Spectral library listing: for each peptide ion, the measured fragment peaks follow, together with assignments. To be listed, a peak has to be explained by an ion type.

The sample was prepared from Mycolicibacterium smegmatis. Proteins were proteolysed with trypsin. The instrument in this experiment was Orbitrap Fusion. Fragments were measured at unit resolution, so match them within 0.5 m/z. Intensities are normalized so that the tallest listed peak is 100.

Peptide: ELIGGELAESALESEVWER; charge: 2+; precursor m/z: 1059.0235
```
[1406.62, 49] <y12 13C>
[1405.69, 50] <y12>
[1335.58, 31] <y11 13C>
[1334.52, 39] <y11>
[1206.58, 65] <y10 13C>
[1205.61, 77] <y10>
[1119.61, 23] <y9 13C>
[1118.53, 46] <y9>
[1048.57, 23] <y8 13C>
[1047.63, 53] <y8>
[935.40, 19] <y7 13C>
[934.41, 56] <y7>
[805.34, 51] <y6>
[712.25, 17] <b7>
[694.27, 18] <b7-18 or y12-18^2>
[684.36, 17] <a7>
[599.26, 29] <b6>
[589.24, 35] <y4>
[581.32, 21] <b6-18>
[491.22, 15] <y3 13C>
[490.34, 53] <y3>
[470.27, 20] <b5>
[395.17, 28] <b4-18>
[356.22, 21] <b3>
[339.22, 28] <b3-17>
[338.26, 24] <b3-18>
[243.16, 97] <b2>
[225.15, 14] <b2-18>
[215.14, 100] <a2>
[175.06, 39] <y1>
```
Probability correct: 99%

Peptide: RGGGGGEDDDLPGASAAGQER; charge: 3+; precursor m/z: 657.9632
```
[1030.45, 16] <b11 13C>
[1029.43, 35] <b11>
[1011.37, 3] <b11-18>
[944.47, 22] <y10 13C>
[943.48, 60] <y10>
[926.41, 6] <y10-17>
[925.49, 5] <y10-18>
[917.30, 36] <b10 13C>
[916.30, 100] <b10>
[847.37, 17] <y9 13C>
[846.40, 27] <y9>
[802.24, 3] <b9 13C>
[801.30, 8] <b9>
[790.39, 4] <y8 13C>
[789.49, 18] <y8>
[719.35, 11] <y7 13C>
[718.37, 33] <y7>
[687.25, 3] <b8 13C>
[686.28, 11] <b8>
[632.38, 4] <y6 13C>
[631.36, 18] <y6>
[571.25, 15] <b7>
[561.17, 3] <y5 13C>
[560.26, 22] <y5>
[489.31, 18] <y4>
[472.20, 34] <y10^2>
[463.40, 8] <y10-18^2>
[442.23, 5] <b6>
[401.29, 3] <b9^2>
[328.25, 3] <b4>
[175.06, 15] <y1>
```
Probability correct: 99%